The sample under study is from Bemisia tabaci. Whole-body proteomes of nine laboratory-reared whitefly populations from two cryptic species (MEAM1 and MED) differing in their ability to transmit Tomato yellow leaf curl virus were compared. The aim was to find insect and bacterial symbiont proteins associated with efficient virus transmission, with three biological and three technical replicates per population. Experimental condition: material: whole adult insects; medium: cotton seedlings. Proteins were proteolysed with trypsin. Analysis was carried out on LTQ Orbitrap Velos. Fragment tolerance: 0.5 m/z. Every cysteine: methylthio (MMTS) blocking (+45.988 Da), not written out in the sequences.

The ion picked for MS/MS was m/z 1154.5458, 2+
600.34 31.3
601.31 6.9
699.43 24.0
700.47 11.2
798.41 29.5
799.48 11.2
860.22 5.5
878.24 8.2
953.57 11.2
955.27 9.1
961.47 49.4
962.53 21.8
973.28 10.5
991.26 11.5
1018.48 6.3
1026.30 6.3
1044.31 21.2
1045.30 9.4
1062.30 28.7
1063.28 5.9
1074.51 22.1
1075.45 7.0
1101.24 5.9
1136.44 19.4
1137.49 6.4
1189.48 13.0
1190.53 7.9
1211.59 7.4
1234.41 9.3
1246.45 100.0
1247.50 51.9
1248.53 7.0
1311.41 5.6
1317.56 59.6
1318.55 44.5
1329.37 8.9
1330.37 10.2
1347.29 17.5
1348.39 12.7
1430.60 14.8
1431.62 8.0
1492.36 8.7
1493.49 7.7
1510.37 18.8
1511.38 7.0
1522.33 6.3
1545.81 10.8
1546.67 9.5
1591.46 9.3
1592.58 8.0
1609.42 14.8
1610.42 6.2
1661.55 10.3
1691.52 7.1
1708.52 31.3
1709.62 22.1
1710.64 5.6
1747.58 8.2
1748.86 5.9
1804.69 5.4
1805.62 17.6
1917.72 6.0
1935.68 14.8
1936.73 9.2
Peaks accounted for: 600.34 [y5], 699.43 [y6 +V], 798.41 [y7 +V], 961.47 [y8 +Y], 1074.51 [y9 +I], 1189.48 [y10 +D], 1246.45 [y11 +G], 1317.56 [y12 +A], 1430.60 [y13 +L], 1545.81 [y14 +D], 1747.58 [y16 +SD], 953.57 [y18++ +TG], 878.24 [b9], 991.26 [b10 +L], 1062.30 [b11 +A], 1234.41 [b13 +GD], 1347.29 [b14 +I], 1510.37 [b15 +Y], 1609.42 [b16 +V], 1708.52 [b17 +V], 1935.68 [b19 +NL], 860.22 [b9-H2O], 973.28 [b10-H2O], 1101.24 [b12-H2O], 1329.37 [b14-H2O], 1492.36 [b15-H2O], 1591.46 [b16-H2O], 1805.62 [b18-NH3], 1917.72 [b19-H2O], 1044.31 [b11-H2O or y20-H2O++], 601.31 [y5 isotope], 700.47 [y6 isotope], 799.48 [y7 isotope], 962.53 [y8 isotope], 1063.28 [b11 isotope], 1075.45 [y9 isotope], 1190.53 [y10 isotope], 1247.50 [y11 isotope], 1318.55 [y12 isotope], 1348.39 [b14 isotope], 1431.62 [y13 isotope], 1493.49 [b15-H2O isotope], 1511.38 [b15 isotope], 1546.67 [y14 isotope], 1592.58 [b16-H2O isotope], 1610.42 [b16 isotope], 1709.62 [b17 isotope], 1936.73 [b19 isotope]
Possible peptides:
- SDAETGSDDLAGDIYVVNLEPK: 99%
PTMs: none
Molecular formula: C98H154N24O40
Intensity explained: 87%
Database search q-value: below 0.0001
From protein: Pyruvate dehydrogenase E1 component subunit alpha (BEMITA_LOCUS9060, A0A7S5LJX1)
Position in protein: 354-375
Organism: Bemisia tabaci
Neutral mass: 2307.077 Da
Order not shown by the fragments: S1-E4, T5-G6, S7-D8, N18-L19, E20-K22